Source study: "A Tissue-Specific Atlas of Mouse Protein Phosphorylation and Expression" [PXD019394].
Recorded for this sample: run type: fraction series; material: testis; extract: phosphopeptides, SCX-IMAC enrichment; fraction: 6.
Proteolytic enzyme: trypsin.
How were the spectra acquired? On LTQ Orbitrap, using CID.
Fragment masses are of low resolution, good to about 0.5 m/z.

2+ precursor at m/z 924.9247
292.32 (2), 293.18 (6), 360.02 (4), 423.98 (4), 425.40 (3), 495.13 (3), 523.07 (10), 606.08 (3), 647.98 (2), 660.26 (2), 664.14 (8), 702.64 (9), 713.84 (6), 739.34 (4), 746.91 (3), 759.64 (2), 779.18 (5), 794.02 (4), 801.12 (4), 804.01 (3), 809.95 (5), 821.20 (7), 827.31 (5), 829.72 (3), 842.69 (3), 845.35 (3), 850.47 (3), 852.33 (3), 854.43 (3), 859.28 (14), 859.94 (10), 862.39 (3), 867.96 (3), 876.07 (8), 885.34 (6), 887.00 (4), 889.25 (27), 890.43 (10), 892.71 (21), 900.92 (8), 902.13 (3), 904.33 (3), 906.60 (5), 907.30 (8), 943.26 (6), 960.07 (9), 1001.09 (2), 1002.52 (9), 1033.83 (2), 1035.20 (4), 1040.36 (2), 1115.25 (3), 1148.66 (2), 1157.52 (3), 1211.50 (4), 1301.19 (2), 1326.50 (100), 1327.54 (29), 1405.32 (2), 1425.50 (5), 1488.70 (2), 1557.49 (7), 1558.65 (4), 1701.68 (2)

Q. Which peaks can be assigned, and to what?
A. 660.26 -> y5; 889.25 -> y7; 1002.52 -> y8; 1326.50 -> y11; 1425.50 -> y12; 423.98 -> b3; 1557.49 -> b13; 859.28 -> b14 2+; 1211.50 -> y10-H2O; 943.26 -> b8-NH3; 495.13 -> a4; 523.07 -> y4 or b4; 890.43 -> y7 isotope; 1327.54 -> y11 isotope; 1558.65 -> b13 isotope

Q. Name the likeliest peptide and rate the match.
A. YEMVPNLITQHC(+57.02)AC(+57.02)I (almost certain, 99%)

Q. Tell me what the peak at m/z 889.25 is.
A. The signal at m/z 889.25 is annotated y7: the last 7 residues (TQHCACI), charge 1+.

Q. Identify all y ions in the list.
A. y5, y7, y8, y11 and y12.

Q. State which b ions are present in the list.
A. b3, b13 and b14.